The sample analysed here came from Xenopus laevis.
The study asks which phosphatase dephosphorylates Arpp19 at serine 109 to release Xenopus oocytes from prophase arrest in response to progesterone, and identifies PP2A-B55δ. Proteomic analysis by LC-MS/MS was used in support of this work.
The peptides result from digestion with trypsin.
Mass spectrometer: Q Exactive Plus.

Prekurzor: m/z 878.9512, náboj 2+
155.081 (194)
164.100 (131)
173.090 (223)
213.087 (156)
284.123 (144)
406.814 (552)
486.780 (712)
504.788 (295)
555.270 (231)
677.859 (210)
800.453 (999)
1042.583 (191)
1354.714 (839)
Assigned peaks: b(2)-H2O = 155.081, b(2) = 173.090, b(3)-H2O = 284.123, int PTIEN = 555.270, y(13) 2+ = 677.859, y(7) = 800.453, y(9) = 1042.583, y(13) = 1354.714
Match: ATETPGSALEPTIENVK [90%]
Bond coverage: 4 of 16; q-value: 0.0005; Order not fixed by the main ion series: A1-T2, E3-T4, P5-A8, L9-E10, P11-K17